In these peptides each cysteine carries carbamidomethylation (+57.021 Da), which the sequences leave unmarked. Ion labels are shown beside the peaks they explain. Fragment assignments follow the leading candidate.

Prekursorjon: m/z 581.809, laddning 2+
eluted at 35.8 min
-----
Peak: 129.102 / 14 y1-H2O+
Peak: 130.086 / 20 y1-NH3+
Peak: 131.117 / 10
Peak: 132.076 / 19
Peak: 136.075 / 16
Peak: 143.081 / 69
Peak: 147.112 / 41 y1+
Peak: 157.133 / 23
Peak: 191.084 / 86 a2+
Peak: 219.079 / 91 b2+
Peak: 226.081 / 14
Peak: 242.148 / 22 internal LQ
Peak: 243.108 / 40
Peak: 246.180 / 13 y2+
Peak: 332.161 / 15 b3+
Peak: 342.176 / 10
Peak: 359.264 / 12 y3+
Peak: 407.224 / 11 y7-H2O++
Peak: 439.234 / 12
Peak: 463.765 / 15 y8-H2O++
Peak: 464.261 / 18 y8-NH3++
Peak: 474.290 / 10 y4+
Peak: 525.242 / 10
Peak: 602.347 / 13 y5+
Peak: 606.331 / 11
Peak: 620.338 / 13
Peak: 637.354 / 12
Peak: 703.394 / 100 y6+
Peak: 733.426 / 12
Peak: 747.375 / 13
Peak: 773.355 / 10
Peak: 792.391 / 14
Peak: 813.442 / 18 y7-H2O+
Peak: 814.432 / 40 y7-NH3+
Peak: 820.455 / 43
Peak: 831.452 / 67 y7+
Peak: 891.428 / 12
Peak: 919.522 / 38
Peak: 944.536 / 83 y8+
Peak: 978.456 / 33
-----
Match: SMLQTQDLVK
Assignment confidence: secure, 99%
Molecular formula: C49H87N13O17S
Intensity explained: 61%
Bonds covered: 8 of 9
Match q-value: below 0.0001
Neutral mass: 1161.603 Da

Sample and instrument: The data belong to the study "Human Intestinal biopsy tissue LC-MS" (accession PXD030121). Source organism: Homo sapiens. Recorded for this sample: material: colon biopsy tissue; clinical group: severe ulcerative colitis; treatment: none (no infliximab history). Peptides were produced with trypsin as the protease. The spectra come from Orbitrap Exploris 480, and fragmentation was by HCD.